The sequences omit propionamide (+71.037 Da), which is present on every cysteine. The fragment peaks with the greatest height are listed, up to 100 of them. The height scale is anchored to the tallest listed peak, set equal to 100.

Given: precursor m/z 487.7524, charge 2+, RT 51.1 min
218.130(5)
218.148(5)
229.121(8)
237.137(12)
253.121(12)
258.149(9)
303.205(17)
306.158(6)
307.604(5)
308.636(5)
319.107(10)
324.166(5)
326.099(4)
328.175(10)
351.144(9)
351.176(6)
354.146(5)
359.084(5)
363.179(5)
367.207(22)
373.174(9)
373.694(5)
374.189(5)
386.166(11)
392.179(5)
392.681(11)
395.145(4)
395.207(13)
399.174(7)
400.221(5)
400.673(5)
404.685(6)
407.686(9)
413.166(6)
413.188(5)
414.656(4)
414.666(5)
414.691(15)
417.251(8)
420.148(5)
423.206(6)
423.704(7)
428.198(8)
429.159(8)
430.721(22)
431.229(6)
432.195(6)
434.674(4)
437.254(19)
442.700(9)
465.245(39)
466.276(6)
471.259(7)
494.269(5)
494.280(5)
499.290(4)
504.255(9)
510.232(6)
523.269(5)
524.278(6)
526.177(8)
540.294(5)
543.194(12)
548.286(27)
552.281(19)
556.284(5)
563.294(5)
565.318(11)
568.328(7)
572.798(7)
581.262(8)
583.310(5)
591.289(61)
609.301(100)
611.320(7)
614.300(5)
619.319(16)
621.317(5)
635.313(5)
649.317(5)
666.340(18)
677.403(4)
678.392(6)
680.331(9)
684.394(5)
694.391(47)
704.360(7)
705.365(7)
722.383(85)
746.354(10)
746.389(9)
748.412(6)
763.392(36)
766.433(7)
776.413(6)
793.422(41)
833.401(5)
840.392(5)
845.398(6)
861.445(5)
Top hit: DIVHSGLAY, very strong, 99%
Modifications: none
Elemental formula: C44H67N11O14
Share of listed intensity explained: 41%
Organism: Homo sapiens
Neutral mass: 973.490 Da
Peptide ends: one end was not made by the enzyme
Order not fixed by the main ion series: D1-I2
Matched peaks:
* 229.121 = b2
* 253.121 = y2
* 324.166 = y6 2+
* 373.694 = y7 2+
* 395.207 = int(HSGL)
* 437.254 = a4
* 465.245 = b4
* 552.281 = b5
* 591.289 = b6-H2O
* 609.301 = b6
* 694.391 = a7
* 704.360 = b7-H2O
* 722.383 = b7
* 746.389 = y7
* 793.422 = b8

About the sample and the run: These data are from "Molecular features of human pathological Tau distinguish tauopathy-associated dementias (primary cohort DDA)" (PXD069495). Organism of origin: Homo sapiens. Sample conditions: material: cerebral cortex; clinical group: Alzheimer disease; extract: sarkosyl-insoluble fraction. The digestion used trypsin. The instrument used was timsTOF Pro.